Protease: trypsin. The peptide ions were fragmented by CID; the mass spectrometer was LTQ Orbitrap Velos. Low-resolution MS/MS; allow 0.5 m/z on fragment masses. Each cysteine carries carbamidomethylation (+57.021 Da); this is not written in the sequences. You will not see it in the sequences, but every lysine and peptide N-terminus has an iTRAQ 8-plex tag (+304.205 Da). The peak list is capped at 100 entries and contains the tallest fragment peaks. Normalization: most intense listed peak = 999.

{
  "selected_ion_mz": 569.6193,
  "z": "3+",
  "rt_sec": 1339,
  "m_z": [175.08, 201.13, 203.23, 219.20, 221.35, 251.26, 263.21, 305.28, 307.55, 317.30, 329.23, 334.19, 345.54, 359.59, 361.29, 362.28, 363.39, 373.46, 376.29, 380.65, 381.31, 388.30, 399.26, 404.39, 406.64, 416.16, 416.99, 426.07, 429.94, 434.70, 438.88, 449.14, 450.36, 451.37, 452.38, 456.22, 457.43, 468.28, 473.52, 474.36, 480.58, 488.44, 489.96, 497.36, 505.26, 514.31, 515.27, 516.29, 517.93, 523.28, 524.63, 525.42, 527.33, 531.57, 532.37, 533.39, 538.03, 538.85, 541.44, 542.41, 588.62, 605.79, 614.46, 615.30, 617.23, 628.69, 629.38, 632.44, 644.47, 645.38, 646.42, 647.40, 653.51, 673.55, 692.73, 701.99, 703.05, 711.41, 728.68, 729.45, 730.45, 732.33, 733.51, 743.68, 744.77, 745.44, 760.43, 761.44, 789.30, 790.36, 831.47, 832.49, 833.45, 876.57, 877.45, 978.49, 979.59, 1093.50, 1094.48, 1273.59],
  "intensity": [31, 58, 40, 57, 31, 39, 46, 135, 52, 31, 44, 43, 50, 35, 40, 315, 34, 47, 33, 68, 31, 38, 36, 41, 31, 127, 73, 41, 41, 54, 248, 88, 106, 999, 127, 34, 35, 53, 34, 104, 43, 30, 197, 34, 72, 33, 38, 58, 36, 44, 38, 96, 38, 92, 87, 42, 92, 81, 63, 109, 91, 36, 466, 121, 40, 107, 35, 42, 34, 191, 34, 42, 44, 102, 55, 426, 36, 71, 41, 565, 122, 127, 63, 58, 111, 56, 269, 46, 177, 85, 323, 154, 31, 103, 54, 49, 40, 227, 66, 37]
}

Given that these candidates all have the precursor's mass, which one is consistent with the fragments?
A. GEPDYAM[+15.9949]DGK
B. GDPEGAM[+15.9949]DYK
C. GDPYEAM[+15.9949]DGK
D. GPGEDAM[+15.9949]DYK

The peptide is GPGEDAM[+15.9949]DYK (D).

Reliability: almost certain
Identified fragments: y1 at 451.37; y3 at 729.45; y2 at 614.46; b6 at 831.47; b1 at 362.28; b5 at 760.43; y4++ at 438.88; b8 at 1093.50; b7++ at 489.96; b4 at 645.38; b6 isotope at 832.49; b6++ at 416.16; y1 isotope at 452.38; y3 isotope at 730.45; y2 isotope at 615.30; b9++ at 628.69; y5++ at 474.36; y4 at 876.57; y9++ at 673.55; y3-H2O at 711.41; b8 isotope at 1094.48; b3 at 516.29; y4 isotope at 877.45; b7 at 978.49; b5 isotope at 761.44; b1 isotope at 363.39; b4 isotope at 646.42; a3 at 488.44